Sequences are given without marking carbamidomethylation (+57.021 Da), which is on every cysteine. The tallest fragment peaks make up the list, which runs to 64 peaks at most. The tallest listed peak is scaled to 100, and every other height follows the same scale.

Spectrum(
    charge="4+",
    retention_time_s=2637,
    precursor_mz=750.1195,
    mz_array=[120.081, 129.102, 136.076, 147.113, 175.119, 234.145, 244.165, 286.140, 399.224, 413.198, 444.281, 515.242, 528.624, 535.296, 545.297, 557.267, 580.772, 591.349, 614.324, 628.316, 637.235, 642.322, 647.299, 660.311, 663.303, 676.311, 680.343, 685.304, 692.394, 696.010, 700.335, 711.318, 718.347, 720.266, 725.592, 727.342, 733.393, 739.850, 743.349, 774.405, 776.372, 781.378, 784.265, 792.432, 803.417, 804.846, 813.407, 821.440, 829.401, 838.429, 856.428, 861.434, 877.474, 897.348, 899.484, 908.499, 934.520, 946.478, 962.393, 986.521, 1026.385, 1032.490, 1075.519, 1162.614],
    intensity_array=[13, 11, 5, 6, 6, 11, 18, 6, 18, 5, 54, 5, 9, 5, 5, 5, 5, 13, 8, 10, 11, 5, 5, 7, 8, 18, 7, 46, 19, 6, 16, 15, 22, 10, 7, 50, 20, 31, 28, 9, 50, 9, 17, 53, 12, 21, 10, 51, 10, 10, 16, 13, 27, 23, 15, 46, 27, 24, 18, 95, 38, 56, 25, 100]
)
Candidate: KDM[Oxidation]MDM[Oxidation]LEFAGLHGVKPMIETFPLSK
Reliability: 0.45
Other possibilities: KDMM[Oxidation]DM[Oxidation]LEFAGLHGVKPMIETFPLSK (0.40); KDM[Oxidation]M[Oxidation]DMLEFAGLHGVKPMIETFPLSK (0.15)
Measured neutral mass: 2996.449 Da
Annotation for the leading candidate:
imm(F) 120.08
y1-H2O+ 129.10
y1+ 147.11
y2+ 234.15
y4+ 444.28
y14+++ 528.62
y5+ 591.35
b5+ 637.24
y6+ 692.39
b6-CH4SO+ 720.27
b6+ 784.27
y14++ 792.43
y7-H2O+ 803.42
b14++ 804.85
y7+ 821.44
y16++ 877.47
b7+ 897.35
y8+ 934.52
b8-CH4SO+ 962.39
b8+ 1026.39
y10+ 1162.61

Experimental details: Source organism: Polytomella sp. SAG 198.80. Sample conditions: strain: SAG 198.80; material: cells; medium: HBP medium with butyrate (1 gC/L); time: exponential growth phase. Digestion protease: trypsin. Note that the instrument was Q Exactive HF.